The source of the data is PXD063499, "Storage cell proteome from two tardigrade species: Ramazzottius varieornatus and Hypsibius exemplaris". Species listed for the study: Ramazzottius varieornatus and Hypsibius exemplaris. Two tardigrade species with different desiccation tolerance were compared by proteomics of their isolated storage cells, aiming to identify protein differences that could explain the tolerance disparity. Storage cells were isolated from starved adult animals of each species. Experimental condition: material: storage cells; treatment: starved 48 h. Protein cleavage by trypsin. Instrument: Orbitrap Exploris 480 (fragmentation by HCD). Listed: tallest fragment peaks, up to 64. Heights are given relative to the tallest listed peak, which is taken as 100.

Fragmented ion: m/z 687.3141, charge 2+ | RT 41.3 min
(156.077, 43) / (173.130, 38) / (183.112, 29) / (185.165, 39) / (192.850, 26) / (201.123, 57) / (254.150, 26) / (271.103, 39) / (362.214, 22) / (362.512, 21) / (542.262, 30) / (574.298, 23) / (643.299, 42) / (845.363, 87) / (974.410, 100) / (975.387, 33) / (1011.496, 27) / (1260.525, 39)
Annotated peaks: 156.077 [y1]; 173.130 [a2]; 183.112 [b2-H2O]; 201.123 [b2]; 254.150 [b3-H2O]; 271.103 [y2]; 542.262 [y5]; 643.299 [y6]; 845.363 [y8]; 974.410 [y9]; 1260.525 [y12]
Leading candidate: ISAQESDTTGLDH (firm)
Molecular formula: C55H88N16O25; Theoretical neutral mass: 1372.6107 Da; Precursor mass error: +2.2 ppm; Organism: Ramazzottius varieornatus; Termini: one end was not made by the enzyme